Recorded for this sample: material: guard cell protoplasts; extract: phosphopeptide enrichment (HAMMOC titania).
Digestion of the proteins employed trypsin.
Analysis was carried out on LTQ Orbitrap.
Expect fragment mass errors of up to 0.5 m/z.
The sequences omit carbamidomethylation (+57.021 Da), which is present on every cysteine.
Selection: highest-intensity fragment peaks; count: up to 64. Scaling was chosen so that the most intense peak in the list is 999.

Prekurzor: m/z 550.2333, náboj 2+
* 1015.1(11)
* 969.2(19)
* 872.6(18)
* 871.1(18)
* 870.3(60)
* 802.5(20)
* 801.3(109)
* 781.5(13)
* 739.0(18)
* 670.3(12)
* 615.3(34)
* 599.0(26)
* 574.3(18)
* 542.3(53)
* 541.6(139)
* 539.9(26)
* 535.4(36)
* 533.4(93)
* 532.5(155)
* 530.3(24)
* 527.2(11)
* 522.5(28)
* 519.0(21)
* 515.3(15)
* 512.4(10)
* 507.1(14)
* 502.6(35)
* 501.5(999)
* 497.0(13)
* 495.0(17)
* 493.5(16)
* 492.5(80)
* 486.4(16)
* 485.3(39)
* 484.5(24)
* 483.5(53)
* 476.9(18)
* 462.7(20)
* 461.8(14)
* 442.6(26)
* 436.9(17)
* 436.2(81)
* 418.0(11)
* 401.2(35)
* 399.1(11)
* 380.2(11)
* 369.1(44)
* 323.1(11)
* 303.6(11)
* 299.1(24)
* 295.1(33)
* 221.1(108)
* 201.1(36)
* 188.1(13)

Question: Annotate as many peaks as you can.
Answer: 299.1 (y2); 485.3 (y3); 615.3 (b6); 801.3 (b7); 201.1 (y2-98); 870.3 (b8-98); 436.2 (b8-98(2+)); 501.5 (prec-98(2+)); 486.4 (y3 13C); 802.5 (b7 13C); 871.1 (b8-98 13C)

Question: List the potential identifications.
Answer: RGSEANWS[Phospho]L, 90%

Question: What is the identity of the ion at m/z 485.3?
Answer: m/z 485.3 corresponds to y3, i.e. the last 3 residues (WSL), charge 1+.

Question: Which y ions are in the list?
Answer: y2 and y3.

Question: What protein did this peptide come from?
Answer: Uncharacterized protein AT4g27450 (F27G19.50, Q9SZS0), residues 258 to 266 (shared; other genes: 1).